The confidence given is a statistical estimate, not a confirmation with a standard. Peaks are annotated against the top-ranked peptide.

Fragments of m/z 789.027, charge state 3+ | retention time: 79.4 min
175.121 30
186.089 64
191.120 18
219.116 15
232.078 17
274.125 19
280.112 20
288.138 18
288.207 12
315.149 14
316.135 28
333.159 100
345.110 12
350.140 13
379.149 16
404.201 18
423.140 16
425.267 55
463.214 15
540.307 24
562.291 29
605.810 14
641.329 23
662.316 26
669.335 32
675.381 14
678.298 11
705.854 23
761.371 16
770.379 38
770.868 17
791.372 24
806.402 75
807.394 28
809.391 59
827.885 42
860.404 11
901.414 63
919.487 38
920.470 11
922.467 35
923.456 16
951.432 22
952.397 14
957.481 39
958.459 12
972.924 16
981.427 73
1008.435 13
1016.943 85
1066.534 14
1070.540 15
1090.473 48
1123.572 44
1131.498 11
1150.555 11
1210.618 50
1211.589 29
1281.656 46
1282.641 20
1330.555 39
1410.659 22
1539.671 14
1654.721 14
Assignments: 175.121 y1; 186.089 b2; 191.120 AF-CO internal; 219.116 AF internal; 232.078 AC(cam) internal; 288.207 y2; 315.149 b3-H2O; 316.135 b3-NH3; 333.159 b3; 379.149 FAC(cam) internal; 404.201 b4; 423.140 C(cam)FD internal; 425.267 y3; 562.291 y9++; 605.810 y10++; 641.329 y11++; 669.335 y5; 705.854 y12++; 761.371 y13-H2O++; 770.379 y13++; 806.402 y6; 827.885 y14++; 901.414 y15++; 919.487 y7; 972.924 y16-NH3++; 981.427 y16++; 1008.435 y17-NH3++; 1016.943 y17++; 1066.534 y8; 1090.473 y18++; 1123.572 y9; 1210.618 y10; 1281.656 y11; 1410.659 y12; 1654.721 y14
Peptide call: NAFAC(cam)FDEEASGFIHEDHLR (firm)
Mods: carbamidomethylation on C5 | Calculated monoisotopic mass: 2364.0229 Da | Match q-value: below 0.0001 | Protein: Myosin regulatory light polypeptide 9 (MYL9, P24844) | Organism: Homo sapiens | Measured neutral mass: 2364.059 Da | Stretches of unproven order: N1-A2, E16-D17
Looks chimeric with: RYDQDLC(cam)YTDILFTEQER (3+), giving 662.316 y5; 791.372 b6; 809.391 y6; 922.467 y7; 1330.555 b10

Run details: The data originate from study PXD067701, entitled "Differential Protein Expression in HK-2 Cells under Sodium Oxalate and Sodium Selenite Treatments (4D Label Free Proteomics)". Sample source (organism): Homo sapiens. Protein digestion was performed with trypsin. Peptides were fragmented with HCD and the spectra were recorded on Q Exactive.